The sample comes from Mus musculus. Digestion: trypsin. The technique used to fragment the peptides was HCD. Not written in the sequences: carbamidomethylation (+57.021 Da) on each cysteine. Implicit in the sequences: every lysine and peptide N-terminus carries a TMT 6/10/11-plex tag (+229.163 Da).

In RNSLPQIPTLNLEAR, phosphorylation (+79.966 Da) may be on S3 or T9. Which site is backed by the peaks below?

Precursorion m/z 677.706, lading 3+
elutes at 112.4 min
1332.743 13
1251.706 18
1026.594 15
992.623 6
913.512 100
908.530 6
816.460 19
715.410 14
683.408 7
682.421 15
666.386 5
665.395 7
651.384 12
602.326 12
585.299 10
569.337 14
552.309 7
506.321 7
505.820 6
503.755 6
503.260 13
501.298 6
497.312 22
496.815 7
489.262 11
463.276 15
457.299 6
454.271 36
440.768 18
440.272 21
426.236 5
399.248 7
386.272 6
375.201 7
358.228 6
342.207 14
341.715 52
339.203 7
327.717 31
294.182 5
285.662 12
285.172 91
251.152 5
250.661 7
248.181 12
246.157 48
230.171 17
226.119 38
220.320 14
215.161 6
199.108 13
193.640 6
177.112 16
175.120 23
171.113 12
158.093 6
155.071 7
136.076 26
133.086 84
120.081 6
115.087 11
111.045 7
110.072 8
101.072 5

It is S3, and not T9, that fits y7 at 816.460, y8 at 913.512 and y11 at 1251.706. It is on S3, making the peptide RNS(ph)LPQIPTLNLEAR.

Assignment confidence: confident
Interpreted peaks: 101.07 = Imm-Q, 158.09 = y1-NH3, 171.11 = internal PT-CO, 175.12 = y1, 193.64 = b1^2, 199.11 = internal PT, 226.12 = internal PQ, 230.17 = cleaved tag, 246.16 = y2, 250.66 = b2^2, 285.17 = b3-H3PO4^2, 339.20 = internal LPQ, 341.72 = b4-H3PO4^2, 375.20 = y3, 386.27 = b1, 426.24 = internal PTLN, 454.27 = b6-H3PO4^2, 503.26 = b6^2, 569.34 = b3-H3PO4, 585.30 = y5-NH3, 602.33 = y5, 682.42 = b4-H3PO4, 715.41 = y6, 816.46 = y7, 913.51 = y8, 1026.59 = y9, 1251.71 = y11